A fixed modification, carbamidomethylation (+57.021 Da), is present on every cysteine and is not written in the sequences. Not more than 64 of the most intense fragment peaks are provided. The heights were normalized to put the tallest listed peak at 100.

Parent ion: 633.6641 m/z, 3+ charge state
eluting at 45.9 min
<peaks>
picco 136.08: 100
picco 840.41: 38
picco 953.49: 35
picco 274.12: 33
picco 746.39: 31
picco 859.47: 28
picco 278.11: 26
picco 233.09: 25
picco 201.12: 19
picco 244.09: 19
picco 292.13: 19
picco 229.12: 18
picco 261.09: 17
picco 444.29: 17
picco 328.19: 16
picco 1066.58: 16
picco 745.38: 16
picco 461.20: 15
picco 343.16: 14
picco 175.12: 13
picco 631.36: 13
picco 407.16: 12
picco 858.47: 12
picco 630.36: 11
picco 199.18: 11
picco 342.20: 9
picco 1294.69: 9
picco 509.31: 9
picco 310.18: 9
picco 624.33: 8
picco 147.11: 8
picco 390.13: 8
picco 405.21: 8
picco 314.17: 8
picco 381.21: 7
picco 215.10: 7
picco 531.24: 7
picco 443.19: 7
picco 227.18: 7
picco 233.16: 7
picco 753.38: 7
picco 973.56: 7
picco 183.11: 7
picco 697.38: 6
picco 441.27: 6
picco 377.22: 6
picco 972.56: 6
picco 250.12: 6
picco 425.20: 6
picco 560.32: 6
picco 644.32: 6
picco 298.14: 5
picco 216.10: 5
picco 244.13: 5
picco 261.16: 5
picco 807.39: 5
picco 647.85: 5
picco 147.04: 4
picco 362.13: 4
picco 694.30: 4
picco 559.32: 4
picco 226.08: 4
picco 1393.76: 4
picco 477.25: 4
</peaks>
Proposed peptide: YNEVVDLLLSEDKAYK (near certain)
PTMs: none
Theoretical neutral mass: 1897.9673 Da
Cleavages seen: 13 of 15
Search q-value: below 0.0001
From protein: Glutamate--tRNA ligase (gltX, B6EJQ3)
Protein positions: 82-97
Residues whose order the peaks leave open: Y1-N2, D6-L7
Peak assignments: 136.08 is immonium Y | 147.11 is y1 | 183.11 is internal LS-H2O | 199.18 is internal LL-CO | 201.12 is internal LS | 215.10 is internal VD | 216.10 is internal NE-CO | 226.08 is internal NE-H2O | 227.18 is internal LL | 229.12 is internal EV | 244.09 is internal NE | 244.13 is internal DK | 250.12 is a2 | 261.09 is b2-NH3 | 278.11 is b2 | 310.18 is y2 | 314.17 is internal VVD | 328.19 is internal EVV | 342.20 is internal DLL | 343.16 is internal NEV | 381.21 is y3 | 390.13 is b3-NH3 | 407.16 is b3 | 441.27 is internal VDLL | 477.25 is y8(2+) | 509.31 is y4 | 624.33 is y5 | 647.85 is y11(2+) | 697.38 is y12(2+) | 753.38 is y6 | 840.41 is y7 | 953.49 is y8 | 1066.58 is y9 | 1294.69 is y11 | 1393.76 is y12

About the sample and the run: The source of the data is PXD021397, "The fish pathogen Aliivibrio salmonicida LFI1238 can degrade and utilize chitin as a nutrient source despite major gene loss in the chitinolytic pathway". The sample comes from Aliivibrio salmonicida LFI1238. Recorded for this sample: strain: LFI1238; medium: minimal medium with 1% beta-chitin as sole carbon source; time: mid-exponential phase. The sample was digested using trypsin. Data were collected with HCD fragmentation on Q Exactive.